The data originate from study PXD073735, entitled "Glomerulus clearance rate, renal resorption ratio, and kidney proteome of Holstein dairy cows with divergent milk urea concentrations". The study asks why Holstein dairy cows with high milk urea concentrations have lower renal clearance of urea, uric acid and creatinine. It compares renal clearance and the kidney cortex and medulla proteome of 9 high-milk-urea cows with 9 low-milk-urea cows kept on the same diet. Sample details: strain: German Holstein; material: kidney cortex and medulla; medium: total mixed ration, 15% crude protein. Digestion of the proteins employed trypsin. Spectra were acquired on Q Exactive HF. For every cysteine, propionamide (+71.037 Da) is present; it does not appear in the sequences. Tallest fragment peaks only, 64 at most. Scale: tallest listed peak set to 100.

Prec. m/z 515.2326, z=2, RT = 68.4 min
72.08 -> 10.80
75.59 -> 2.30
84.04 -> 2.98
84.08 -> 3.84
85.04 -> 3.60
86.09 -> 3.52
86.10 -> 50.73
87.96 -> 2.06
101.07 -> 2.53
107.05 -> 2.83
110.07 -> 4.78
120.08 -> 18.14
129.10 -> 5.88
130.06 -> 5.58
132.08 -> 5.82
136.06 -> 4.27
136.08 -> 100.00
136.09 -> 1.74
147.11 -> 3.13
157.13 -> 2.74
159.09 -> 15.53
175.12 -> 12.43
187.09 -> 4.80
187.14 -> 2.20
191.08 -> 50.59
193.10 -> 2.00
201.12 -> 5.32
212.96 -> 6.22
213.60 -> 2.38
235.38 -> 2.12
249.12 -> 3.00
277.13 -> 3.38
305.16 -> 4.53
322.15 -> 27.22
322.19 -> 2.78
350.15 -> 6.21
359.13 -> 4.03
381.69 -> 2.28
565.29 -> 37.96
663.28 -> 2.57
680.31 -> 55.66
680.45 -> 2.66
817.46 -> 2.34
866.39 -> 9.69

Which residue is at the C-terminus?
Arginine, i.e. R.

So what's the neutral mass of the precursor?
Subtract 1.00728 from the m/z and multiply the result by 2: 1028.451 Da.

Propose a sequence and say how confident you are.
YWDGWFR (very strong, 99%)

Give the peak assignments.
175.12 is y1, 322.19 is y2, 565.29 is y4, 680.31 is y5, 866.39 is y6, 350.15 is b2, 305.16 is y2-NH3, 663.28 is y5-NH3, 322.15 is a2, 359.13 is internal-WDG, 120.08 is imm(F), 136.08 is imm(Y), 159.09 is imm(W)

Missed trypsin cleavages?
None.

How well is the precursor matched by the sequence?
The error is +0.2 ppm relative to the theoretical m/z of 515.2325.

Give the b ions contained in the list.
b2.